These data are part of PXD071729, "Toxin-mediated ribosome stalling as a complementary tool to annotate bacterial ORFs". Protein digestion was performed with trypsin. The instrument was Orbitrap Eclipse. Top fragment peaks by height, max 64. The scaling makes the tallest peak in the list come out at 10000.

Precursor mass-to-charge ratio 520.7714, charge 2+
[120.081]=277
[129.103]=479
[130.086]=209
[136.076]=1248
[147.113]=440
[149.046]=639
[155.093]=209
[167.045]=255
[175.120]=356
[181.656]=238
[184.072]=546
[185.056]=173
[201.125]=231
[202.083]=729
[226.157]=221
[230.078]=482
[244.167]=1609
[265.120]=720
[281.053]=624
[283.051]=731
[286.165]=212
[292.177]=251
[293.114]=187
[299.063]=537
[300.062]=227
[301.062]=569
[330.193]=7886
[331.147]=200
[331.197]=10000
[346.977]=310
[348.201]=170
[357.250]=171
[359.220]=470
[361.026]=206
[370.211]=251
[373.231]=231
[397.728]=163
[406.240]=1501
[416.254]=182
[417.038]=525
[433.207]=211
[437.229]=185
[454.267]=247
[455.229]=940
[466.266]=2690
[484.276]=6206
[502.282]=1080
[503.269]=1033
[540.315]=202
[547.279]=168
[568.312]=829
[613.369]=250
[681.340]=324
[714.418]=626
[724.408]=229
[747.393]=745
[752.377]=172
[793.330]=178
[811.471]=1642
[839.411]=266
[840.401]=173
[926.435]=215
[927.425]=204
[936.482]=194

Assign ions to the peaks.
- 147.11: y1 +K
- 244.17: y2 +P
- 357.25: y3 +I
- 613.37: y5 +QQ
- 714.42: y6 +T
- 811.47: y7 +P
- 406.24: y7++
- 230.08: b2 +ND
- 129.10: y1-H2O
- 130.09: y1-NH3
- 226.16: y2-H2O
- 397.73: y7-NH3++
- 202.08: a2

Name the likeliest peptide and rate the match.
NDPTQQIPK (0.99)